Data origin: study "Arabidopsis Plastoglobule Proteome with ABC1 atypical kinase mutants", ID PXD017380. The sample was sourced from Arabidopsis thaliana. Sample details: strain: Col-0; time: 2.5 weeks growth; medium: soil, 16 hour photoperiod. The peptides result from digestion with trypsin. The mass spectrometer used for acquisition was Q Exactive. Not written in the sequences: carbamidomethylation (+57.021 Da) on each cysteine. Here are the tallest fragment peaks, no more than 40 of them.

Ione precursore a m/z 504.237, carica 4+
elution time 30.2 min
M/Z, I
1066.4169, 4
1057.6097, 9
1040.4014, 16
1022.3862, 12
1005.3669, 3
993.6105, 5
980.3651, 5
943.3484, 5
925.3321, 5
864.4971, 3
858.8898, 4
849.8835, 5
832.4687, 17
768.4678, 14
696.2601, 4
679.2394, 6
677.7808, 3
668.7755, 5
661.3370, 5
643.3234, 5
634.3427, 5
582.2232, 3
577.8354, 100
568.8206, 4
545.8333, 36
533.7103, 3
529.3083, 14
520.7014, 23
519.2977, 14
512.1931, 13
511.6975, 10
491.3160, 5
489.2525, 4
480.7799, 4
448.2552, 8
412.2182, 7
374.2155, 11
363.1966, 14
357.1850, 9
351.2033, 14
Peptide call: VGPPPAPSGGLPGTDNSDQAR plus an aluminium ion in place of three protons (+23.958 Da), site not determined
Match confidence: weak
Neutral mass: 2012.919 Da
Explained peaks:
mz,ion
351.20,b4
357.19,y3-NH3
374.22,y3
448.26,b5
519.30,b6
533.71,y10-H2O²⁺
582.22,y5-H2O
696.26,y6-H2O
1066.42,y10-H2O